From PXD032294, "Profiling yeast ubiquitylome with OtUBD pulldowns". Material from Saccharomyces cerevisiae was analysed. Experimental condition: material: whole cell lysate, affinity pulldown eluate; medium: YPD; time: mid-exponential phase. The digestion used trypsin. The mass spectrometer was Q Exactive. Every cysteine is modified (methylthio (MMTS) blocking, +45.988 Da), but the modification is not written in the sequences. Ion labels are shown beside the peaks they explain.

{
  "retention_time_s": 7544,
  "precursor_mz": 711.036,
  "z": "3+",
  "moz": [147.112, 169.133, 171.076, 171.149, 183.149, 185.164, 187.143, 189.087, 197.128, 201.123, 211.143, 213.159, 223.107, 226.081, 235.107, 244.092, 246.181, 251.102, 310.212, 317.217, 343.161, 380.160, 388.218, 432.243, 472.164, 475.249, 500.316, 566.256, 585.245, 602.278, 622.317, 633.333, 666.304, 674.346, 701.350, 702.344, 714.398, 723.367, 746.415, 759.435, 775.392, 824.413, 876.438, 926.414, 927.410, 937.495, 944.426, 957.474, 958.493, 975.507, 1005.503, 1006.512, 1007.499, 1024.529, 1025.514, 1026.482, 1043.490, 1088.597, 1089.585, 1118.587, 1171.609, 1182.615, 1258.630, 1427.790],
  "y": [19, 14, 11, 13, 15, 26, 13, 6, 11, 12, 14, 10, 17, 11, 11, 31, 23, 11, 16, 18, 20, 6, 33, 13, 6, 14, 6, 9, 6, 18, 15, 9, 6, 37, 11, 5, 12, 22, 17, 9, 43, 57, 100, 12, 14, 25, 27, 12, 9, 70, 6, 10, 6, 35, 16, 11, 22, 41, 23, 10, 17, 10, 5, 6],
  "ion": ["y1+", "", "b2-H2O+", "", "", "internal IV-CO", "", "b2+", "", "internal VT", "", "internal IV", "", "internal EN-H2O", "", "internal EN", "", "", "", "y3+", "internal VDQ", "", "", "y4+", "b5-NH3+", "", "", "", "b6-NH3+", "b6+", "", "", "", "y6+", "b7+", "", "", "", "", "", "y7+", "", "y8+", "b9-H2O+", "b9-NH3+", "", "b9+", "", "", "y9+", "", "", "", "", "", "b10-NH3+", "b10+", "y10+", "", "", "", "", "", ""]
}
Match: STENGIVDQVLVTTNQDGLK
Reliability: 99%
Other candidates: none
Modified residues: none
Calculated mass: 2130.0804 Da
Explained intensity: 51%
Bonds covered: 12 of 19
Protein match: DNA-directed RNA polymerase II subunit RPB2 (RPB2, P08518)
Species: Saccharomyces cerevisiae
Neutral mass: 2130.086 Da